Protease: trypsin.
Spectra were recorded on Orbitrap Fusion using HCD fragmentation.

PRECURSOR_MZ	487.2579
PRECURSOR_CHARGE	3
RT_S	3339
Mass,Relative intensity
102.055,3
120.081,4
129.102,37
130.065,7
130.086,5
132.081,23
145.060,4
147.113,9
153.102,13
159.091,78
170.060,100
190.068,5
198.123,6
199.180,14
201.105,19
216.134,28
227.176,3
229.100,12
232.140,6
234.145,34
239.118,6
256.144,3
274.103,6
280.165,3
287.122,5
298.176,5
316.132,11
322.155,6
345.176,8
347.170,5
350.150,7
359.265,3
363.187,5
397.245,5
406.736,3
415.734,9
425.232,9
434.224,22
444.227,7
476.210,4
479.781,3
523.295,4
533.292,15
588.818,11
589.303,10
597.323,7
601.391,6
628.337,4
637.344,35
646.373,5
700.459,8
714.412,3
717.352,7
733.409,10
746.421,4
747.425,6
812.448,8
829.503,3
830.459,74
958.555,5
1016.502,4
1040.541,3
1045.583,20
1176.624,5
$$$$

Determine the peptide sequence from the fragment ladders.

The precursor appears at m/z 487.2579 with charge 3+; its neutral mass is 1458.752 Da.

Here is the y series, read from the C-terminus and starting from water plus a proton (19.018):
y1 147.113: +128.095 = K
y2 234.145: +87.032 = S
y3 363.187: +129.042 = E
y4 434.224: +71.037 = A
y5 533.292: +99.068 = V
y6 646.373: +113.081 = L/I
y7 733.409: +87.036 = S
y8 830.459: +97.050 = P
y9 958.555: +128.096 = K
y10 1045.583: +87.028 = S
y11 1176.624: +131.041 = M
What remains between the final y ion and the whole peptide (MH+)? 283.14 = perhaps P + W (order unknown)

Sequence with mass gaps: <gap 283.14>MSKPSLVAESK. Leu and Ile weigh the same, so both are written L.

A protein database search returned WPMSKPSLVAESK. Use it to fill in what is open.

Gap 283.14 -> WP (283.132)
Peptide mass: 1458.754 Da (calculated).

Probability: 0.98
Assigned peaks:
ion	m/z
y(1)	147.113
y(2)	234.145
y(3)	363.187
y(4)	434.224
y(5)	533.292
y(6)	646.373
y(7)	733.409
y(8)	830.459
y(8)(2+)	415.734
y(9)	958.555
y(9)(2+)	479.781
y(10)	1045.583
y(10)(2+)	523.295
y(11)	1176.624
y(11)(2+)	588.818
y(12)(2+)	637.344
y(12)(3+)	425.232
y(1)-H2O	129.102
y(1)-NH3	130.086
y(2)-H2O	216.134
y(3)-H2O	345.176
y(8)-H2O	812.448
y(12)-H2O(2+)	628.337
a(2)	256.144
internal PM-CO	201.105
internal PM	229.100
internal PSL-H2O	280.165
internal PSL	298.176
internal PMS	316.132
internal PSLV	397.245
internal PMSK	444.227
internal PSLVAE	597.323
immonium E	102.055
immonium W	159.091